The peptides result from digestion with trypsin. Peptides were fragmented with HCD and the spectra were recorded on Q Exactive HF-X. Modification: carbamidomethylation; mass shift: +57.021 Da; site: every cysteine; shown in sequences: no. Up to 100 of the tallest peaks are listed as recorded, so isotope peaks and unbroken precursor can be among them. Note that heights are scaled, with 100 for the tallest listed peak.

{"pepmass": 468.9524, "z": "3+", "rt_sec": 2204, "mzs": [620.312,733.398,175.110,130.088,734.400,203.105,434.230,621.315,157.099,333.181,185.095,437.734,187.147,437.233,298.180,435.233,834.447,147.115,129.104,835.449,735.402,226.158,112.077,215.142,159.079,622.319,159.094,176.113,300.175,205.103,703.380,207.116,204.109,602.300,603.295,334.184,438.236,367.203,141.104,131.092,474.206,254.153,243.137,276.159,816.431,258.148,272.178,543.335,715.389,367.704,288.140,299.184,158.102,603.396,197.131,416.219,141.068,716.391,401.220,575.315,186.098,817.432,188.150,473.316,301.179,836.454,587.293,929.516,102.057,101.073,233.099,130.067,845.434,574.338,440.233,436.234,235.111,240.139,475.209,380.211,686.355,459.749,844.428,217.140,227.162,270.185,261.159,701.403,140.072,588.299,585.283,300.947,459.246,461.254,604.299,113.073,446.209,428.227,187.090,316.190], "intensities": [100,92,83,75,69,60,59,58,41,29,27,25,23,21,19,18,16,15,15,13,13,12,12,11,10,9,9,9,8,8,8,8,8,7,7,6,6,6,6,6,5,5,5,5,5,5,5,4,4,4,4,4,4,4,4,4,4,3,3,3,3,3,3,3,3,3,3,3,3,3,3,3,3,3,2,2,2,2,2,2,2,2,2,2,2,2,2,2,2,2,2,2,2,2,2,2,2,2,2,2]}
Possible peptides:
1) KVVYLVQATNAAK: 90%
Modified residues: none
Theoretical neutral mass: 1403.8136 Da
Mass error: +15.4 ppm
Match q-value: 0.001
Precursor neutral mass: 1403.835 Da
Order not fixed by the main ion series: K1-L5, A8-A12
Peak annotations:
y1-NH3 130.088
y1 147.115
y1-H2O 129.104
y7 703.380
y1-NH3 isotope 131.092
b5 603.396
y6 575.315
immonium Q 101.073
y7-NH3 686.355
Probably mixed in: TTIWTGEK (2+), giving b2 203.105, y2 276.159, b3 316.190, y3 333.181, y4 434.230, y5 620.312, y6 733.398, y7 834.447